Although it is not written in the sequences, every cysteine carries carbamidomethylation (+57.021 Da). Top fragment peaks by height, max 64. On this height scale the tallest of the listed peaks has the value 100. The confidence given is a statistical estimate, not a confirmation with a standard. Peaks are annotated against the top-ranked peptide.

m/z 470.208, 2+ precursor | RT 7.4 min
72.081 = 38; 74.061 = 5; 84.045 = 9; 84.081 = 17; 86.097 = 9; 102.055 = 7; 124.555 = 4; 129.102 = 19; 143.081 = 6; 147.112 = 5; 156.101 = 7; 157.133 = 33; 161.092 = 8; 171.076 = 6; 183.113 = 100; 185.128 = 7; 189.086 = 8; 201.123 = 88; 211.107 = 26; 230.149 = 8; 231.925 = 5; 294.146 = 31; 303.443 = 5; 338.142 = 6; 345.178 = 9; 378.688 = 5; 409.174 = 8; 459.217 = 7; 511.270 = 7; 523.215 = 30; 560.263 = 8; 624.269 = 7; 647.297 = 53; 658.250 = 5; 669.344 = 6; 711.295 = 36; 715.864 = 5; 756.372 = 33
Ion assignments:
m/z 72.081: Imm-V
m/z 74.061: Imm-T
m/z 84.045: Imm-E-H2O
m/z 84.081: Imm-K-NH3
m/z 102.055: a1
m/z 129.102: y1-H2O
m/z 147.112: y1
m/z 161.092: internal-ST-CO
m/z 171.076: internal-ST-H2O
m/z 189.086: internal-ST
m/z 201.123: a2
m/z 211.107: b2-H2O
m/z 230.149: y2-CH4SO
m/z 294.146: y2
m/z 345.178: y3-CH4SO
m/z 409.174: y3
m/z 459.217: y4-CH4SO
m/z 523.215: y4
m/z 560.263: y5-CH4SO
m/z 624.269: y5
m/z 647.297: y6-CH4SO
m/z 711.295: y6
Candidates, best first:
1. EVSTNDM[Oxidation]K [99%]
Molecular formula: C36H62N10O17S
Backbone bonds with an ion: 6 of 7
Observed mass: 938.401 Da

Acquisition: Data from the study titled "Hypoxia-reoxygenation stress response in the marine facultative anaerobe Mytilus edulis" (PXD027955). Sample organism: Mytilus edulis. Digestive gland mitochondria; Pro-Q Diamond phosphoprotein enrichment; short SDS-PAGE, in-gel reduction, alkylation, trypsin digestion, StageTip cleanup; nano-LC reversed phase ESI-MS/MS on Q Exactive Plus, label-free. Recorded for this sample: material: digestive gland mitochondria; extract: phosphoprotein enrichment; treatment: hypoxia-reoxygenation (10 min anoxia, 15 min reoxygenation). The protein sample was treated with trypsin for digestion.